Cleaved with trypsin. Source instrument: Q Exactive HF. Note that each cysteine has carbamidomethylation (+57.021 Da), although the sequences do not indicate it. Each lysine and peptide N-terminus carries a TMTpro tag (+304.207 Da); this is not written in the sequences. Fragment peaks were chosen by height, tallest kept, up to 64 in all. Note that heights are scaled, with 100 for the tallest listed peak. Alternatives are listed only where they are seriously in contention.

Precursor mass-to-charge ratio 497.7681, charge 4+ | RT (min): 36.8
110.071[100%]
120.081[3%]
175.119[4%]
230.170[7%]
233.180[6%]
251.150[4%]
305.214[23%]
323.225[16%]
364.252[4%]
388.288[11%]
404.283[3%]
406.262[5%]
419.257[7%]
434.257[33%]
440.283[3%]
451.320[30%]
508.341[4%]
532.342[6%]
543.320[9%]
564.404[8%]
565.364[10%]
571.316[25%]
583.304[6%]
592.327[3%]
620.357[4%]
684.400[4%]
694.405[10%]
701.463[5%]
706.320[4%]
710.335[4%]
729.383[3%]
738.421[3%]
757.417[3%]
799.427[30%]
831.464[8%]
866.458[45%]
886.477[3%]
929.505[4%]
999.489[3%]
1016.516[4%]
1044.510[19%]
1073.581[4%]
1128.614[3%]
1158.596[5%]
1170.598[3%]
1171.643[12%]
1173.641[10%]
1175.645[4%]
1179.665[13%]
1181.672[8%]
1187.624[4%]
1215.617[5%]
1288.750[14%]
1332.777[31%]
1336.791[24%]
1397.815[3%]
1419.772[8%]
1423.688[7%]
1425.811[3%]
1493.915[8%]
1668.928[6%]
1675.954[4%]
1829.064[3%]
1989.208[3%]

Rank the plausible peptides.
EHLDMNLHENK [99%]

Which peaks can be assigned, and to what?
451.320 [y1] | 565.364 [y2] | 694.405 [y3] | 831.464 [y4] | 434.257 [b1] | 571.316 [b2] | 684.400 [b3] | 799.427 [b4] | 1044.510 [b6] | 1423.688 [b9] | 406.262 [a1] | 543.320 [a2] | 1016.516 [a6] | 251.150 [internal-HL] | 110.071 [H immonium] | 305.214 [intact tag]

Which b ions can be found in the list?
b1, b2, b3, b4, b6 and b9.

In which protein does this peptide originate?
THUMP domain containing 3 (Thumpd3, A0A8I6A2Z6), residues 49 to 59 (shared; other genes: 1).

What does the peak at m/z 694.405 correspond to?
That peak, m/z 694.405, is y3: the last 3 residues (ENK), charge 1+.

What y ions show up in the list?
y1, y2, y3 and y4.